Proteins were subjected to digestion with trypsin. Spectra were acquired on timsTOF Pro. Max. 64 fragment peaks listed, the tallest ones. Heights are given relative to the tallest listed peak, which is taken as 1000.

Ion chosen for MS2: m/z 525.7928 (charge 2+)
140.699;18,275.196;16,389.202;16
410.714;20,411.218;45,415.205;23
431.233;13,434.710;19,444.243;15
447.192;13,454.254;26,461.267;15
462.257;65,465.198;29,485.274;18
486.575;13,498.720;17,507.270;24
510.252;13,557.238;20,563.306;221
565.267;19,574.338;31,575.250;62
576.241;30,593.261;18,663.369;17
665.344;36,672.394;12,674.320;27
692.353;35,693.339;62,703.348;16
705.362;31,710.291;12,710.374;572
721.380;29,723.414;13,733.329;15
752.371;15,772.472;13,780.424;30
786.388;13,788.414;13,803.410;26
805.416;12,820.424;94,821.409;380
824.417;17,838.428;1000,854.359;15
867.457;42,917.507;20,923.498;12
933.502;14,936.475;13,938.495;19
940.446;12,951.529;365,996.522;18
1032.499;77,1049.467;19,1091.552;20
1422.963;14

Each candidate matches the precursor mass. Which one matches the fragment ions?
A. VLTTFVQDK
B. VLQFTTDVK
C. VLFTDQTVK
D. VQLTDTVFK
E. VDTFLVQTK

Best fit: B

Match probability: 99%
Labelled peaks:
mz,ion
410.714,y7-H2O++
444.243,y4-H2O
462.257,y4
465.198,int. FTTD
563.306,y5
692.353,y6-H2O
693.339,y6-NH3
710.374,y6
805.416,b7
820.424,y7-H2O
821.409,y7-NH3
838.428,y7
933.502,y8-H2O
951.529,y8